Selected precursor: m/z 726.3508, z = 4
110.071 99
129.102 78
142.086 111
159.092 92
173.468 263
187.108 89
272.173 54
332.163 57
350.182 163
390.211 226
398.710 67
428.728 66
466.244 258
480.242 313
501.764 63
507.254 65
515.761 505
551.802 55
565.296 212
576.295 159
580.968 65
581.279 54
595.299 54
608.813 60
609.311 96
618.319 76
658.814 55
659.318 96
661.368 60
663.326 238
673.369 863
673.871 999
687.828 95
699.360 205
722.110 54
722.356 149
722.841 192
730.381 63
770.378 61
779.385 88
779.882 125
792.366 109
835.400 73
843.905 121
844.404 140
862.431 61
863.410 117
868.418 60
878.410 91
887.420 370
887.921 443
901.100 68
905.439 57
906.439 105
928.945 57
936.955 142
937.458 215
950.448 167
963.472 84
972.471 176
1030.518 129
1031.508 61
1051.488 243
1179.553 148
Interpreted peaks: imm H at 110.071, imm W at 159.092, internal VS at 187.108, y6^2+ at 332.163, b5^2+ at 350.182, y4 at 390.211, b6^2+ at 398.710, b7^2+ at 480.242, b8-17^2+ at 507.254, b8^2+ at 515.761, b9^2+ at 565.296, y5 at 576.295, y11-18^2+ at 581.279, b10^2+ at 608.813, y12^2+ at 658.814, y6 at 663.326, b5 at 699.360, p-17^4+ at 722.110, p-17^4+ iso1 at 722.356, y14^2+ at 722.841, y15-18^2+ at 770.378, y15^2+ at 779.385, y15^2+ iso1 at 779.882, y7 at 792.366, y16-17^2+ at 835.400, y16^2+ at 843.905, y16^2+ iso1 at 844.404, b15^2+ at 862.431, y8 at 863.410, y17-18^2+ at 878.410, y17^2+ at 887.420, y17^2+ iso1 at 887.921, y18^2+ at 936.955, y18^2+ iso1 at 937.458, y9 at 950.448, y19-18^2+ at 963.472, y19^2+ at 972.471, b8 at 1030.518, y10 at 1051.488, y11 at 1179.553
Sequence: K[Carboxymethyl]NNRQPYAVSELAGHQTSAESWGTGR - 70%
Observed mass: 2901.374 Da

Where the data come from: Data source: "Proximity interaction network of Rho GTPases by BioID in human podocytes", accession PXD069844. The sample comes from Homo sapiens. Conditions of this sample: material: immortalized podocytes, streptavidin pulldown; treatment: BioID bait Cdc42; genotype: wild type. Proteins were digested with trypsin. MS instrument: Orbitrap Fusion.